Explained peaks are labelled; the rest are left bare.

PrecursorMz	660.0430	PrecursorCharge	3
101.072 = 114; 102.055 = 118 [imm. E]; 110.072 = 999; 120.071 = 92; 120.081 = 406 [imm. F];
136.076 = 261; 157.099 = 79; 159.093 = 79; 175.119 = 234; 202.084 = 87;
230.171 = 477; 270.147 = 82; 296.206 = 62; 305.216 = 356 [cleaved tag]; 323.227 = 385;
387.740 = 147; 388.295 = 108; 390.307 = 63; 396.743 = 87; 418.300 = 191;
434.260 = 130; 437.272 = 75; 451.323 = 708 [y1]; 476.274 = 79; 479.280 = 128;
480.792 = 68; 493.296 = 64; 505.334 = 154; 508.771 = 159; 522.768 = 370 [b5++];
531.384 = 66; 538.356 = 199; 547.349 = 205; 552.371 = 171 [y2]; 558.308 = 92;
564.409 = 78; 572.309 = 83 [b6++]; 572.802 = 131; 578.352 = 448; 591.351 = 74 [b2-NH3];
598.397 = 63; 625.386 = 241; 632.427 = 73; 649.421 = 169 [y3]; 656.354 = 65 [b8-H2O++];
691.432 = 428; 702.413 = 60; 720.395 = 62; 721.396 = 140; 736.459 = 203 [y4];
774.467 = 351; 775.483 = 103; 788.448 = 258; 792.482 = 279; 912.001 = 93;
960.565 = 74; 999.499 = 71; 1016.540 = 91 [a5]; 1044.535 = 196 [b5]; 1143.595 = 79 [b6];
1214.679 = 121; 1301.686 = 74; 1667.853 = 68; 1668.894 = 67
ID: [+304.2071]-RFC[+57.0215]FEVVSPTK[+304.2071]
Conf.: 0.99
Other possibilities: none
Mods: a TMTpro tag on the N-terminus, carbamidomethylation on C3 and a TMTpro tag on K11
Calculated monoisotopic mass: 1977.1003 Da
Error: +3.5 ppm
Matched intensity: 27%
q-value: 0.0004
Neutral mass: 1977.107 Da
Residues whose order the peaks leave open: R1-E5

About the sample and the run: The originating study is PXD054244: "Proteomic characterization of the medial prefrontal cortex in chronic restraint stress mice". The sample derives from Mus musculus. The sample: material: medial prefrontal cortex. Proteolysis: trypsin. The instrument used was Orbitrap Fusion Lumos.